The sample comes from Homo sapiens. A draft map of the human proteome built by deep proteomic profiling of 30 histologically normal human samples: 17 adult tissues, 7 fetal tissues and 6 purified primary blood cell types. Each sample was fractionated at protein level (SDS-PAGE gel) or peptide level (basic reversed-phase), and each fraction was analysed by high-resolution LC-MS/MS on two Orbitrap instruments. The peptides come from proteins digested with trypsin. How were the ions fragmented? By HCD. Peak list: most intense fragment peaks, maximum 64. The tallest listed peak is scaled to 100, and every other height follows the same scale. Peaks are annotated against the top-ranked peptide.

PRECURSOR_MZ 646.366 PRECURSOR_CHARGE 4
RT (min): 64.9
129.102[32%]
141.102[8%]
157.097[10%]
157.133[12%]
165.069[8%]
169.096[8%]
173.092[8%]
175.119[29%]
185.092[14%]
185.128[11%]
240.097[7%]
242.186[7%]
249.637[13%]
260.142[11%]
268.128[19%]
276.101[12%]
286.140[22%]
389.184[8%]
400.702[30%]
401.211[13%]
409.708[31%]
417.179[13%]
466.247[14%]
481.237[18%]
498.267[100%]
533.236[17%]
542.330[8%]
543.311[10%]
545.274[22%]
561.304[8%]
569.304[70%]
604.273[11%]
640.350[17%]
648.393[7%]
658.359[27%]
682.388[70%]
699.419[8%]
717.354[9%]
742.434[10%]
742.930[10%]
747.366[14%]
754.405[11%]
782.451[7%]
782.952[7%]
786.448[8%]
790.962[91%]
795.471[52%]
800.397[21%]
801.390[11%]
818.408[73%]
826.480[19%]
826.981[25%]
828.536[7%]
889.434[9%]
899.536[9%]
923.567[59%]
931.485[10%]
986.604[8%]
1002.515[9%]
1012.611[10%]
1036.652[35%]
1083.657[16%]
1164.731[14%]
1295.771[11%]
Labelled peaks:
m/z 175.119: y1
m/z 401.211: y3
m/z 498.267: y4
m/z 249.637: y4++
m/z 569.304: y5
m/z 682.388: y6
m/z 795.471: y7
m/z 923.567: y8
m/z 1036.652: y9
m/z 1164.731: y10
m/z 1295.771: y11
m/z 648.393: y11++
m/z 742.434: y13++
m/z 790.962: y14++
m/z 826.480: y15++
m/z 276.101: b2
m/z 533.236: b4
m/z 747.366: b6
m/z 818.408: b7
m/z 409.708: b7++
m/z 931.485: b8
m/z 466.247: b8++
m/z 1002.515: b9
m/z 481.237: y4-NH3
m/z 782.451: y14-NH3++
m/z 754.405: b7-CH4SO
m/z 800.397: b7-H2O
m/z 801.390: b7-NH3
m/z 400.702: b7-H2O++
m/z 141.102: AP-CO internal
m/z 157.097: PS-CO internal
m/z 157.133: AL-CO internal
m/z 169.096: AP internal
m/z 173.092: TA internal
m/z 185.092: PS internal
m/z 185.128: AL internal
m/z 242.186: KI internal
m/z 260.142: MK internal
m/z 268.128: PST-H2O internal
m/z 286.140: PST internal
m/z 417.179: PSTM internal
m/z 545.274: PSTMK internal
m/z 658.359: PSTMKI internal
m/z 742.930: y13++ M+1
m/z 782.952: y14-NH3++ M+1
m/z 826.981: y15++ M+1
Interpretation: M[+15.9949]QKEITALAPSTMKIKIIAPPER, 0.99
PTMs: oxidation on M1
Chemical formula: C114H200N30O33S2
Theoretical neutral mass: 2581.4336 Da
Intensity explained: 85%
Measured neutral mass: 2581.435 Da
Order taken from the database: M1-Q2, K3-E4, I5-T6, S11-T12, P21-E22